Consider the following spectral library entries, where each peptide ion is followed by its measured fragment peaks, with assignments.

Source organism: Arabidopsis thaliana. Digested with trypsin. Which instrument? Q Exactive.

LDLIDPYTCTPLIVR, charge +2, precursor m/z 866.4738
120.081   5%
121.153   4%
134.993   9%
136.075   6% "imm(Y)"
145.758   4%
153.333   4%
158.444   4%
160.043   4%
166.541   4%
176.019   9%
178.053   33%
201.123   5% "a2"
210.025   46%
212.022   6%
229.117   22% "b2"
314.206   5% "a3"
342.202   43% "b3"
414.458   4%
427.291   5%
457.229   8% "int DLID"
570.307   5% "b5"
575.905   5%
801.467   11% "y7"
902.507   14% "y8"
936.281   5%
1065.572   9% "y9"
1162.625   100% "y10"
1277.650   42% "y11"
1278.670   11%
1390.729   6% "y12"
Certainty: 99%

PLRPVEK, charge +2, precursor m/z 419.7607
60.045   18%
67.817   11%
70.066   100% "imm(P)"
71.086   65%
72.081   6% "imm(V)"
74.061   5%
84.045   7% "imm(E-18)"
84.081   58% "imm(K-17)"
85.102   34%
86.060   7%
86.097   15% "imm(L/I)"
88.040   5%
102.055   12% "imm(E)"
110.071   8%
112.087   5% "imm(R-17)"
114.055   7%
120.081   6%
129.093   4%
129.102   64% "y1-18"
130.086   42% "y1-17"
136.075   4%
145.061   4%
147.113   48% "y1"
149.023   61%
167.034   4%
171.138   6%
175.119   8%
183.149   18% "a2"
187.144   10%
211.144   5% "b2"
240.135   6%
244.165   4%
258.144   12% "y2-18"
268.189   21%
276.156   8% "y2"
282.186   6% "b5(2+)"
304.215   5%
329.217   7%
332.711   9%
346.708   10% "b6(2+)"
367.244   13% "b3"
386.731   5%
410.756   8% "prec-18(2+)"
411.246   9% "prec-17(2+)"
471.745   4%
472.277   5% "y4"
499.757   4%
501.264   7%
520.771   7%
529.778   5%
535.376   17%
543.277   4%
563.368   14% "b5"
564.780   4%
573.291   4%
613.361   4%
628.375   10% "y5"
664.417   16% "a6"
692.409   33% "b6"
709.428   4%
710.422   8%
723.448   8% "y6-18"
724.442   4% "y6-17"
741.464   14% "y6"
Certainty: 95%